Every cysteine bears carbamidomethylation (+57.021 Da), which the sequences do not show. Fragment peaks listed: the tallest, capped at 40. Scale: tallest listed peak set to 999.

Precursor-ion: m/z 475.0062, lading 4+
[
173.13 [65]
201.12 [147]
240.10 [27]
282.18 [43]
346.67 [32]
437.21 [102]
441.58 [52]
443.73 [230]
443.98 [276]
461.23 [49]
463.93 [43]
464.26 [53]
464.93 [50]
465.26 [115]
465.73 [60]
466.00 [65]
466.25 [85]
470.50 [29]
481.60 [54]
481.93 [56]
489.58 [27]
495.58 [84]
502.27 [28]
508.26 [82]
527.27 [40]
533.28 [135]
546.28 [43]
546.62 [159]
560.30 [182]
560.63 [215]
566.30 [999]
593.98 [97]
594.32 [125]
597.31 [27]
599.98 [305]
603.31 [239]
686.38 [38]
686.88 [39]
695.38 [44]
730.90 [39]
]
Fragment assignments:
y3 +FDR 437.21
y4 +A 508.26
y6++ +PS 346.67
y14+++ 495.58
y15+++ +L 533.28
y16+++ +V 566.30
y17+++ +T 599.98
b2 +VT 201.12
b14++ 695.38
b14+++ 463.93
b15++ +A 730.90
b3-H2O 282.18
b14-H2O++ 686.38
a2 173.13
parent-H2O++++ 470.50
b14+++ isotope 464.26
b14-H2O++ isotope 686.88
Proposed peptide: VTVLGHVQRGGTPSAFDR
Probability correct: 90%
Error: -0.5 ppm; Matched intensity: 50%; Bond coverage: 7 of 17; Order not shown by the fragments: G5-T12, P13-S14, F16-R18

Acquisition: Sample origin: Mus musculus. Sample conditions: run type: fraction series; strain: C57BL/6; material: hippocampus; extract: synaptosome fraction; treatment: DSSO cross-linking; fraction: SCX fraction 19. Enzyme: trypsin. For these measurements the instrument was LTQ Orbitrap Elite and fragmentation was done by CID.